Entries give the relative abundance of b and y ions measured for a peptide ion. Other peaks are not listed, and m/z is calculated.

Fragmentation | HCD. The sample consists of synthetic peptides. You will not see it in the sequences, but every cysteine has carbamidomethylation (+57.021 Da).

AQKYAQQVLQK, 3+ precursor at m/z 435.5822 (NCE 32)
147.113 88 y_1
200.103 49 b_2
244.166 18 y_4^2+
275.171 56 y_2
281.653 4 b_5^2+
328.198 8 b_3
345.682 11 b_6^2+
388.255 100 y_3
409.711 5 b_7^2+
459.246 4 b_8^2+
487.324 66 y_4
491.261 33 b_4
553.322 28 y_9^2+
562.298 21 b_5
615.382 31 y_5
617.351 4 y_10^2+
690.357 13 b_6
743.441 14 y_6
814.478 29 y_7
818.416 9 b_7
977.541 27 y_8

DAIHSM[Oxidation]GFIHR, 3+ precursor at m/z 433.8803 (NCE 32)
156.593 11 y_2^2+
175.119 85 y_1
187.071 22 b_2
213.135 10 y_3^2+
286.669 5 y_4^2+
300.155 2 b_3
312.178 100 y_2
315.180 5 y_5^2+
336.145 2 b_6^2+
388.697 2 y_6^2+
425.262 96 y_3
432.213 11 y_7^2+
437.214 14 b_4
500.743 52 y_8^2+
524.246 11 b_5
557.285 10 y_9^2+
563.261 2 b_10^2+
572.330 15 y_4
592.803 4 y_10^2+
629.352 50 y_5
671.282 5 b_6
728.303 23 b_7
776.387 9 y_6
863.419 28 y_7
875.372 5 b_8

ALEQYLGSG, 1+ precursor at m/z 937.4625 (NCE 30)
163.071 6 y_2
185.128 60 b_2
220.093 8 y_3
314.171 49 b_3
333.177 10 y_4
442.230 70 b_4
496.240 18 y_5
605.293 100 b_5
624.299 7 y_6
718.377 16 b_6